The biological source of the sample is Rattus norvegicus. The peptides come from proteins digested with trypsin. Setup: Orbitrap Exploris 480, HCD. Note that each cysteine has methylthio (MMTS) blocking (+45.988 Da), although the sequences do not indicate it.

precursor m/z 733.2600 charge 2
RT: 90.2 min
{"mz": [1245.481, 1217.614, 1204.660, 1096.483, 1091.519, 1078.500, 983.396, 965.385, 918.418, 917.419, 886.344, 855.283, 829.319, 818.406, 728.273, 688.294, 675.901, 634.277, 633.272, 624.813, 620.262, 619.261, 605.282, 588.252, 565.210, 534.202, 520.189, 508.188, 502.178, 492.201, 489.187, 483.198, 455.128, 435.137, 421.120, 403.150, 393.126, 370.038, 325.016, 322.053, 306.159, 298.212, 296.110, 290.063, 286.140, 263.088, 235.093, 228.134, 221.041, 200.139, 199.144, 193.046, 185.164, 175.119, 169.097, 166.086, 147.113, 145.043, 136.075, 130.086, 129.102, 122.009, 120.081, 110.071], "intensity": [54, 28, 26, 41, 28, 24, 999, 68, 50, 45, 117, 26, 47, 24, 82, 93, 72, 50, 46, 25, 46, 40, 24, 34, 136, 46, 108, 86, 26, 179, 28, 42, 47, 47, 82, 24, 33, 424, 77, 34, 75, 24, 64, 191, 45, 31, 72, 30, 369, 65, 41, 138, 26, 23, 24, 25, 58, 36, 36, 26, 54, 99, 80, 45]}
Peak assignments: 147.113 is y1 +K, 296.110 is y2 +C, 508.188 is y4 +PD, 565.210 is y5 +G, 728.273 is y6 +Y, 829.319 is y7 +T, 886.344 is y8 +G, 983.396 is y9 +P, 492.201 is y9++, 1096.483 is y10 +L, 1245.481 is y11 +C, 221.041 is b2 +AC, 370.038 is b3 +C, 129.102 is y1-H2O, 130.086 is y1-NH3, 393.126 is y3-H2O, 965.385 is y9-H2O, 483.198 is y9-H2O++, 193.046 is a2, 235.093 is int CL-CO, 263.088 is int CL, 136.075 is imm Y
Peptide call: ACCLPGTYGPDCK (very high, 99%)
Elemental formula: C58H92N14O18S6; Explained intensity: 61%; Cleavages seen: 10 of 12; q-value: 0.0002; Precursor neutral mass: 1464.505 Da